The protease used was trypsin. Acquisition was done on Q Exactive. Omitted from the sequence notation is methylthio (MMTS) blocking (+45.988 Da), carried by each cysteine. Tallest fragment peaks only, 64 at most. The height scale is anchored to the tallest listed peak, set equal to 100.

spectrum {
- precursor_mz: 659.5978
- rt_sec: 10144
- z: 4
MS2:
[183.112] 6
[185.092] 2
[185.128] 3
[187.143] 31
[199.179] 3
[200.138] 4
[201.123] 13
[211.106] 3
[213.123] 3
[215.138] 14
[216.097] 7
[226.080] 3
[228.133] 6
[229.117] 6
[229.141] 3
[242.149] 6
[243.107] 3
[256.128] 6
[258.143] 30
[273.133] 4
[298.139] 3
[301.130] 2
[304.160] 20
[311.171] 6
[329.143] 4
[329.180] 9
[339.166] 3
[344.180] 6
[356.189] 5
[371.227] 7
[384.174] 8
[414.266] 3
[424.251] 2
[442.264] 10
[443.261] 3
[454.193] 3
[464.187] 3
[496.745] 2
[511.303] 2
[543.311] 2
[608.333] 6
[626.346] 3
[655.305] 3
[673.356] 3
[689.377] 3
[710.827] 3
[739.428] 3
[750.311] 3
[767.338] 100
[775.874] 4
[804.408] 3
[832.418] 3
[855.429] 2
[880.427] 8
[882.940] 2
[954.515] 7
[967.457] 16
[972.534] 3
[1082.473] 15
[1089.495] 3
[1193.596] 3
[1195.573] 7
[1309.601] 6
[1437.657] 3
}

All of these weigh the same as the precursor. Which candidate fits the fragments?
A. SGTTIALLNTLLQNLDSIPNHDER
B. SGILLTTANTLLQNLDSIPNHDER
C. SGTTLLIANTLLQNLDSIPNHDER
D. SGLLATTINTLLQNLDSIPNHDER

D = SGLLATTINTLLQNLDSIPNHDER. The b and y ion matches total 14 for A, 16 for B, 14 for C and 18 for D.

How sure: high
Fragment matches:
- 183.112: internal-SI-H2O
- 185.128: internal-LA
- 187.143: internal-TI-CO
- 200.138: internal-IN-CO
- 201.123: internal-SI
- 215.138: internal-TI
- 216.097: internal-NT
- 228.133: internal-IN
- 229.117: internal-LD
- 242.149: internal-LQ
- 243.107: internal-QN
- 258.143: b3
- 304.160: y2
- 311.171: internal-TIN-H2O
- 329.180: internal-TIN
- 356.189: internal-LQN
- 371.227: b4
- 384.174: y6^2
- 414.266: a5
- 424.251: b5-H2O
- 442.264: b5
- 464.187: internal-PNHD
- 543.311: b6
- 626.346: b7-H2O
- 655.305: y11^2
- 710.827: y12-NH3^2
- 739.428: b8-H2O
- 750.311: y6-NH3
- 767.338: y6
- 775.874: y13^2
- 832.418: y14^2
- 880.427: y7
- 882.940: y15^2
- 954.515: b10-H2O
- 967.457: y8
- 972.534: b10
- 1082.473: y9
- 1195.573: y10
- 1309.601: y11
- 1437.657: y12